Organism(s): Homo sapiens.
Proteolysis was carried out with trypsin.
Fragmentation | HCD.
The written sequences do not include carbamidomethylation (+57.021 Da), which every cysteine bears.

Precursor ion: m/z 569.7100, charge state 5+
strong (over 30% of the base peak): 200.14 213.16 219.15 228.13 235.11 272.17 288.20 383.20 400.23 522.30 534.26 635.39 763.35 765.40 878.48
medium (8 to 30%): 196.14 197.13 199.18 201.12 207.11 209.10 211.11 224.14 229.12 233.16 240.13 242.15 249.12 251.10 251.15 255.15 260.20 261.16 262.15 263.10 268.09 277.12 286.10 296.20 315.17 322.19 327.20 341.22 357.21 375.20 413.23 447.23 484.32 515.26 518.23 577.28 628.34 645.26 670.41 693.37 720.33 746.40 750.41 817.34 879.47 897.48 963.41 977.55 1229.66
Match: VLINLFVGTDDKNSVNHVIHIDQPR isolated at M+1 (85%)
Mods: none
Theoretical neutral mass: 2842.5090 Da
Species: Homo sapiens
Neutral mass: 2843.514 Da (M+1 peak)
Peak identities:
213.16 → b2
255.15 → y2-NH3
272.17 → y2
341.22 → int(LIN)
375.20 → int(NLF)
383.20 → y6++
400.23 → y3
515.26 → y4
628.34 → y5
765.40 → y6
878.48 → y7
977.55 → y8